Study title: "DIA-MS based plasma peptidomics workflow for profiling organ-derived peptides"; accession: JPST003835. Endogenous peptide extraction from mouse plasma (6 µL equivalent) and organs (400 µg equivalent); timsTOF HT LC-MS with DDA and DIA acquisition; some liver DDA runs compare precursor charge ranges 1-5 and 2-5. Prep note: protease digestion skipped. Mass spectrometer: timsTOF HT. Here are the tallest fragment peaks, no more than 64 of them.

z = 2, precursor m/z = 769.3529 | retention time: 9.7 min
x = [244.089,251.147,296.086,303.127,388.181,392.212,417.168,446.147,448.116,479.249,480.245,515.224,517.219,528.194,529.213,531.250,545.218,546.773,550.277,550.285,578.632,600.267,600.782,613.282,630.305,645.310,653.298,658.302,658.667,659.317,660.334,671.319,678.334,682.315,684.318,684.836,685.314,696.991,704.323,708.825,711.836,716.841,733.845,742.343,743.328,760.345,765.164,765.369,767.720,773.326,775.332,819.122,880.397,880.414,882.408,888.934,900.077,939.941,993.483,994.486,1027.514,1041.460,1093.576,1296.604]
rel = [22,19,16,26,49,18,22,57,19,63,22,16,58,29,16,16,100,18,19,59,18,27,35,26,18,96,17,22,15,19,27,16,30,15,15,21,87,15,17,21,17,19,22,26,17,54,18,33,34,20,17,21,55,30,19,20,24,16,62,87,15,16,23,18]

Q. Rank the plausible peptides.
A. DQSDVIDSQASSKAS 0.99

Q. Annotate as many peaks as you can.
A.
* 392.212 = y(4)
* 479.249 = y(5)
* 550.285 = y(6)
* 678.334 = y(7)
* 765.369 = y(8)
* 880.397 = y(9)
* 993.483 = y(10)
* 546.773 = y(11)++
* 711.836 = y(14)++
* 244.089 = b(2)
* 446.147 = b(4)
* 545.218 = b(5)
* 658.302 = b(6)
* 773.326 = b(7)
* 716.841 = b(14)++
* 660.334 = y(7)-H2O
* 528.194 = b(5)-NH3
* 1041.460 = b(10)-H2O
* 303.127 = a(3)
* 517.219 = a(5)
* 630.305 = a(6)
* 760.345 = precursor-H2O++

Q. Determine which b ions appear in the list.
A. b2, b4, b5, b6, b7 and b14.